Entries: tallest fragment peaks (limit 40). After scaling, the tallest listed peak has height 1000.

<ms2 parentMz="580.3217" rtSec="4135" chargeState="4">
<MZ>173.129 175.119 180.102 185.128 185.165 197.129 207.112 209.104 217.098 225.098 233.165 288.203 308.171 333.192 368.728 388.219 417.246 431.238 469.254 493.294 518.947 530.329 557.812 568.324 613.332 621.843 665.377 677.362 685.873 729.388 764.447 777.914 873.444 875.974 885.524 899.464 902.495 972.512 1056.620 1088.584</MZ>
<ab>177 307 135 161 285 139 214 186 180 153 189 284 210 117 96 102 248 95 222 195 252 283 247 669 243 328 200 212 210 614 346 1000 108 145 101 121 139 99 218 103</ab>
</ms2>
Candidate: FIAHVPVPSQQEIEEALVRR
Confidence: confident, 99%
Modifications: none; Molecular formula: C104H168N30O30; Theoretical neutral mass: 2317.2543 Da; Precursor error: +1.5 ppm; Backbone bonds with an ion: 10 of 19; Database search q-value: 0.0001; Protein match: Pre-mRNA-splicing factor ISY1 homolog (Isy1, Q69ZQ2); Residues whose order the peaks leave open: F1-H4, I13-R19
Fragment matches: 175.119 [y1], 493.294 [y8^2], 557.812 [y9^2], 621.843 [y10^2], 685.873 [y11^2], 729.388 [y12^2], 777.914 [y13^2], 518.947 [y13^3], 875.974 [y15^2], 469.254 [b4], 568.324 [b5], 665.377 [b6], 333.192 [b6^2], 764.447 [b7], 613.332 [y10-NH3^2], 677.362 [y11-NH3^2], 233.165 [a2], 185.128 [internal IA], 197.129 [internal VP], 209.104 [internal AH], 308.171 [internal AHV]

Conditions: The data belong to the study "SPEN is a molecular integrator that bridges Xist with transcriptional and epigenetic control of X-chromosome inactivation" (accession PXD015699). The sample was sourced from Mus musculus. Sample details: material: nuclear extract; extract: GFP-trap immunoprecipitate. Digestion: trypsin. Instrument: Q Exactive HF-X, HCD.